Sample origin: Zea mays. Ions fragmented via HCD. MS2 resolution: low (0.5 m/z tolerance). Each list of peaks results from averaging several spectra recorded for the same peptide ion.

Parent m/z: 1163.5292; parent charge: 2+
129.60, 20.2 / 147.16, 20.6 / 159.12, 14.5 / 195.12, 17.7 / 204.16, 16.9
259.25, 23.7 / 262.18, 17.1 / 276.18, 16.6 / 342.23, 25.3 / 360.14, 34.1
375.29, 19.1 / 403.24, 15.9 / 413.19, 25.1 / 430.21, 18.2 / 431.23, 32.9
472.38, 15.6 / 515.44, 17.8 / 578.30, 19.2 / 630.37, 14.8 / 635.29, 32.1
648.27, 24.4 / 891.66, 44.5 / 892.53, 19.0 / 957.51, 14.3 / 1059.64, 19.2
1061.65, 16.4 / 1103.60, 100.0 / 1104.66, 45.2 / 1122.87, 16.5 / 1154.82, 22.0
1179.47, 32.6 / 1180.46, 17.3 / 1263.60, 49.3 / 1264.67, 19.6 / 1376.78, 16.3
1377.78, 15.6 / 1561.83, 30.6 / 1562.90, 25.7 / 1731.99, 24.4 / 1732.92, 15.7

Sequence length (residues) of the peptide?
Peptide length = 21 residues.

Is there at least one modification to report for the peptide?
Yes. What should be reported: oxidation on M2, carbamidomethylation on C11 and carbamidomethylation on C17.

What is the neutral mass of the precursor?
2325.044 Da, from (m/z − 1.00728) × 2.

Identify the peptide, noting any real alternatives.
QM(ox)TAFGLGQLC(cam)PDGGEC(cam)LLDK, high

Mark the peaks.
1103.60 (y10) | 1263.60 (y11) | 1104.66 (y10 iso1) | 891.66 (y8) | 360.14 (b3-NH3) | 431.23 (b4-NH3) | 635.29 (b6-NH3) | 1561.83 (y14) | 1562.90 (y14 iso1) | 1731.99 (y16) | 648.27 (y5) | 259.25 (b2-NH3) | 1154.82 (parent-H2O^2+) | 147.16 (y1) | 1264.67 (y11 iso1) | 578.30 (b5-NH3) | 375.29 (y3) | 892.53 (y8 iso1) | 430.21 (b4-H2O) | 262.18 (y2) | 276.18 (b2) | 1376.78 (y12) | 1732.92 (y16 iso1) | 1377.78 (y12 iso1) | 630.37 (y5-H2O)